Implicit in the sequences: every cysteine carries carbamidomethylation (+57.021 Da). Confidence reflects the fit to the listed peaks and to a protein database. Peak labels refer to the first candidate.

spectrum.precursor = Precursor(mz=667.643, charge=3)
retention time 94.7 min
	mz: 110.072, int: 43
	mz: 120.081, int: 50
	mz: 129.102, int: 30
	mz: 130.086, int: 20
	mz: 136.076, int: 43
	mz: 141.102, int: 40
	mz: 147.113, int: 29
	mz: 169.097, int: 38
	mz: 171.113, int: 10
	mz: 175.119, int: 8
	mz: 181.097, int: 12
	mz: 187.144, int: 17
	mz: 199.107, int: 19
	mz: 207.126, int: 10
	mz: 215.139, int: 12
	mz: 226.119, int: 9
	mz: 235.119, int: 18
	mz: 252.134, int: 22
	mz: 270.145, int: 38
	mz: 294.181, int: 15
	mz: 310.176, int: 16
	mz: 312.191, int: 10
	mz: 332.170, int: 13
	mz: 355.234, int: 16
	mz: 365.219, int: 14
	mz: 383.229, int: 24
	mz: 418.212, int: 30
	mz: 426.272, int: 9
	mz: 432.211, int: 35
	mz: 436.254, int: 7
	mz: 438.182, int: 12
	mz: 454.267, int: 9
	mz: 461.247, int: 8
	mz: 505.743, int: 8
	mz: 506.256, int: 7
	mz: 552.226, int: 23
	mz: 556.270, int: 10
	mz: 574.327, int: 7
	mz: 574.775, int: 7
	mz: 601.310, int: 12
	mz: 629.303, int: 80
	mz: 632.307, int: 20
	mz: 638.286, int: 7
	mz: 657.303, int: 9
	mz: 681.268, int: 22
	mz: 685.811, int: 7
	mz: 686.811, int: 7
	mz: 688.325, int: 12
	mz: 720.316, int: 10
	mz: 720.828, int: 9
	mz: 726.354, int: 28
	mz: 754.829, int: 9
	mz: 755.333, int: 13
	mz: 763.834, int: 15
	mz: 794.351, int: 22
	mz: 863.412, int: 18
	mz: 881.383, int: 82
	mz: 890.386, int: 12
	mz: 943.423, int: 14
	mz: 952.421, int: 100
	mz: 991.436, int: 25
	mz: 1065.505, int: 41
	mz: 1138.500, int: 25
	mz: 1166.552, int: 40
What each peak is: 147.113 is y1 +K, 310.176 is y2 +Y, 688.325 is y6, 890.386 is y8 +SD, 991.436 is y9 +T, 1138.500 is y10 +F, 638.286 is y11^2 +H, 686.811 is y12^2 +P, 332.170 is b2 +[+27.9949]-FR, 629.303 is b5 +PAE, 726.354 is b6 +P, 863.412 is b7 +H, 432.211 is b7^2, 505.743 is b8^2 +F, 556.270 is b9^2 +T, 657.303 is b11^2 +SD, 685.811 is b12^2 +G, 129.102 is y1-H2O, 130.086 is y1-NH3, 720.316 is b13-H2O^2, 763.834 is b14-H2O^2, 601.310 is a5, 110.072 is imm. H, 120.081 is imm. F, 136.076 is imm. Y
Putative IDs: {"[+27.9949]-FRPAEPHFTSDGSSFYK": "70%"}
Measured neutral mass: 1999.907 Da

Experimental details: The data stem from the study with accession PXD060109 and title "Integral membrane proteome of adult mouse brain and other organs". Organism(s): Mus musculus. The proteins had been digested by trypsin.